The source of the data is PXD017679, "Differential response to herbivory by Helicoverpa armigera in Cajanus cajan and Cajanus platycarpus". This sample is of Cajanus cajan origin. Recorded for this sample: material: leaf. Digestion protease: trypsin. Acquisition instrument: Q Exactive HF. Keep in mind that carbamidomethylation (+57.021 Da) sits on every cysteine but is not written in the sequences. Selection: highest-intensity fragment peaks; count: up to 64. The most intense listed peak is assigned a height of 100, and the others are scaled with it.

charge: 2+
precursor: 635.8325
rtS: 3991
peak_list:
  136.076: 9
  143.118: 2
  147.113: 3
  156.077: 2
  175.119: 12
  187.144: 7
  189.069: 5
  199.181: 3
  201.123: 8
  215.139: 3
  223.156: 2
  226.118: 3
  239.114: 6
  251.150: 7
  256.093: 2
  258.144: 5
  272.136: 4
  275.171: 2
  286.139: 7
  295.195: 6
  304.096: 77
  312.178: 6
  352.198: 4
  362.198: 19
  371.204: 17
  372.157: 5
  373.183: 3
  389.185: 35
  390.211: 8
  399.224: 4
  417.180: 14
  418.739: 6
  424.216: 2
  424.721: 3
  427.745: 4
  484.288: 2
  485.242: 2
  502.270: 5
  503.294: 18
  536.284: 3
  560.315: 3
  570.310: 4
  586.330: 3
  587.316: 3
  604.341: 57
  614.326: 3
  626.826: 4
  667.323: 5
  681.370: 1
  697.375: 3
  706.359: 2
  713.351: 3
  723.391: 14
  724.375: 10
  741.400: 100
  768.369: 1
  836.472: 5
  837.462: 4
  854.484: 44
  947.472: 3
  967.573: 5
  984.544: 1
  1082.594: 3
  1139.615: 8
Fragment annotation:
ion	m/z
y1	175.119
int TL-CO	187.144
b2	189.069
int TL	215.139
int IH-CO	223.156
int HT	239.114
int IH	251.150
y2-NH3	272.136
int GDI	286.139
b3	304.096
int IHT	352.198
y6-H2O²⁺	362.198
y6²⁺	371.204
y3-NH3	373.183
a4	389.185
y3	390.211
int GDII	399.224
b4	417.180
y7-H2O²⁺	418.739
y7²⁺	427.745
y8²⁺	484.288
y4	503.294
y10²⁺	570.310
y5-H2O	586.330
y5-NH3	587.316
y5	604.341
p-H2O²⁺	626.826
b6	667.323
y6-H2O	723.391
y6-NH3	724.375
y6	741.400
b7	768.369
y7-H2O	836.472
y7-NH3	837.462
y7	854.484
y8	967.573
y9	1082.594
y10	1139.615
ID: MGDIIHTLTNR (almost certain)
PTMs: none
Formula: C53H91N17O17S
Error: +0.4 ppm
Matched intensity: 86%
Bonds covered: 9 of 10
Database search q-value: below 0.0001
Protein match: 1,4-alpha-glucan branching enzyme (KK1_010329, A0A151TVM4)
Protein's organism: Cajanus cajan
Stretches of unproven order: T9-N10